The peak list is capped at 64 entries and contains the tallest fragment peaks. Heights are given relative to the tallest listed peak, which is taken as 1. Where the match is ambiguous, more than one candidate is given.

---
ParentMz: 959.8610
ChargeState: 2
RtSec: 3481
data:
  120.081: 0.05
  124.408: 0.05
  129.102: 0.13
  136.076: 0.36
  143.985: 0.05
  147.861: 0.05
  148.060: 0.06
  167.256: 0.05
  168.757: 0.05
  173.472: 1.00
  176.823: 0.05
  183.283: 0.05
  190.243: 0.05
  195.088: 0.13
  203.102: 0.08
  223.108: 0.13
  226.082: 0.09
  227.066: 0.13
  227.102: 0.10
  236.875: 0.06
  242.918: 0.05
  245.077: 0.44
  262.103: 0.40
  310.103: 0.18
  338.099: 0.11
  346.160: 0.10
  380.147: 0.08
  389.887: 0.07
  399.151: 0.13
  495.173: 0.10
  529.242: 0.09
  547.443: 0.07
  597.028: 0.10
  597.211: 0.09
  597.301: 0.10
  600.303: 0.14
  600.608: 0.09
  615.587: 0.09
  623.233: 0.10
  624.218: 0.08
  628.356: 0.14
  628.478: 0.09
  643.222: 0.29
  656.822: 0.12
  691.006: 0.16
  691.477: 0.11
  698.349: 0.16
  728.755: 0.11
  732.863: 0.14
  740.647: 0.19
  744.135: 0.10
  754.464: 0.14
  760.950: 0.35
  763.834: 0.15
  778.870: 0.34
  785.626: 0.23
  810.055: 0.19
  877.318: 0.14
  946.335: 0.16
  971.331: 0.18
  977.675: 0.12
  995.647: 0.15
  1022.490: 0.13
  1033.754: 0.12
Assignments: 148.06 [y1], 262.10 [y2], 399.15 [b4], 643.22 [b6], 877.32 [b8], 245.08 [y2-NH3], 623.23 [y5-H2O], 624.22 [y5-NH3], 946.34 [b9-H2O], 380.15 [int(ESY)], 120.08 [immonium F], 136.08 [immonium Y]
Peptide call: GPEDEDSFSNAESYENE [0.90]
PTMs: none
Chemical formula: C78H107N19O38
Monoisotopic mass: 1917.7024 Da
Precursor mass error: +2.6 ppm
Matched intensity: 25%
Bond coverage: 5 of 16

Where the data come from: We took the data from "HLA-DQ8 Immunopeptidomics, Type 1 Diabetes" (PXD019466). The sample was prepared from Homo sapiens. The sample: material: B lymphoblastoid cells (EBV-transformed), HLA-DQ8 immunopurified peptides; extract: anti-HLA-DQ immunoaffinity, acid elution. These are peptides measured without any protease digest. The peptides were measured on Orbitrap Fusion.